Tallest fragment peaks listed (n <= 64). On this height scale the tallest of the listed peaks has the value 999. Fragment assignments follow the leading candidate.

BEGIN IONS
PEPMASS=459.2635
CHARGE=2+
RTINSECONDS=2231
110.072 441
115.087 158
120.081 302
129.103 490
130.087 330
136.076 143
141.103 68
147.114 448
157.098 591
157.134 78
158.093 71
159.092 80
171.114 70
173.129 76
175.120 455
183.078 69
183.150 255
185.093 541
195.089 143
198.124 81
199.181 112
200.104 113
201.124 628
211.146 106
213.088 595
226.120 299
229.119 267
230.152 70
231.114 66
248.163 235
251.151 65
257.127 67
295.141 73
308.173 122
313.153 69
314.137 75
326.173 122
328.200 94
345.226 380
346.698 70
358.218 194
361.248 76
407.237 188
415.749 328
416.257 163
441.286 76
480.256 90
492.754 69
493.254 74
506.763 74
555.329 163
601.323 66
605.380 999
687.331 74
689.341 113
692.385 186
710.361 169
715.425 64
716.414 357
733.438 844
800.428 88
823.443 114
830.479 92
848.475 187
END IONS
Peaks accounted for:
175.120 y1
345.226 y3
605.380 y5
733.438 y6
415.749 y7++
185.093 b2
313.153 b3
158.093 y1-NH3
328.200 y3-NH3
441.286 y4-NH3
716.414 y6-NH3
407.237 y7-NH3++
295.141 b3-H2O
157.098 a2
171.114 internal LG
198.124 internal PQ-CO
226.120 internal PQ
120.081 Imm-F
Candidates:
#1 SPQFLGLR (0.99)
PTMs: none; Molecular formula: C42H68N12O11; Error: -0.7 ppm; Observed mass: 916.512 Da; Residues whose order the peaks leave open: F4-L5, G6-L7

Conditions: enzyme=trypsin. The experiment used HCD for fragmentation.